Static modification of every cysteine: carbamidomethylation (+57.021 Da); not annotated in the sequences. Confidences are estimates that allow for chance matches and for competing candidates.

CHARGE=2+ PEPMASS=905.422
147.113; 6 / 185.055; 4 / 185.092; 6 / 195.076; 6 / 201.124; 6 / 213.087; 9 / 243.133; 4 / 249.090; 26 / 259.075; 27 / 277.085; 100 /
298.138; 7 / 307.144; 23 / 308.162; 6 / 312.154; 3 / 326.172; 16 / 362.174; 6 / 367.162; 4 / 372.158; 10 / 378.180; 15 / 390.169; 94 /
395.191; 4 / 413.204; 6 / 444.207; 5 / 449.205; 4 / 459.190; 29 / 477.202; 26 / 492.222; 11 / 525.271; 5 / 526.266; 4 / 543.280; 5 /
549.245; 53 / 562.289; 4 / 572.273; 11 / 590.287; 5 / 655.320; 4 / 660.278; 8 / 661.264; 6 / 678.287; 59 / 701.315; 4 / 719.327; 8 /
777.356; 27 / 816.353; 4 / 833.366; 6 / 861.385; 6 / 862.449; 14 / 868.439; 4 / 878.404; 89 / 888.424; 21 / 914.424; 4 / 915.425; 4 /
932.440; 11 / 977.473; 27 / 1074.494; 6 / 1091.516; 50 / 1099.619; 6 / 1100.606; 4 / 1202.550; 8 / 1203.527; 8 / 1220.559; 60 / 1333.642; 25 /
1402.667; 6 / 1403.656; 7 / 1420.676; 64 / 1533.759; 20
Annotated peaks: y1 +K = 147.113, y2 +C = 307.144, y3 +A = 378.180, y4 +N = 492.222, y5 +G = 549.245, y6 +E = 678.287, y7 +V = 777.356, y8 +T = 878.404, y9 +V = 977.473, y10 +N = 1091.516, y11 +E = 1220.559, y12 +L = 1333.642, y13 +S = 1420.676, y14 +L = 1533.759, b2 +M[Oxidation]E = 277.085, b3 +L = 390.169, b4 +S = 477.202, b5 +L = 590.287, b6 +E = 719.327, b7 +N = 833.366, b8 +V = 932.440, y6-18 = 660.278, y6-17 = 661.264, y8-17 = 861.385, y10-17 = 1074.494, y11-18 = 1202.550, y11-17 = 1203.527, y13-18 = 1402.667, y13-17 = 1403.656, b2-64 = 213.087, b2-18 = 259.075, b3-64 = 326.172, b3-18 = 372.158, b4-64 = 413.204, b4-18 = 459.190, b5-18 = 572.273, b6-18 = 701.315, b8-64 = 868.439, b8-18 = 914.424, a2 = 249.090, a3 = 362.174, a4 = 449.205, a5 = 562.289, int LS = 201.124, int EL = 243.133, int SLEN = 444.207, b8-18 iso1 = 915.425
Assignment: M[Oxidation]ELSLENVTVEGNACK
Posterior probability: 99%
Calculated mass: 1808.8285 Da; Intensity explained: 91%; Protein: Telomere-associated protein RIF1 (RIF1, Q5UIP0); Organism: Homo sapiens; Order not shown by the fragments: M1-E2

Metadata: In terms of species, the sample is from Homo sapiens. Experimental condition: strain: HEK293T; material: cells; method: Q Exactive, data-dependent MS/MS. The protease used was trypsin. Fragmentation by HCD.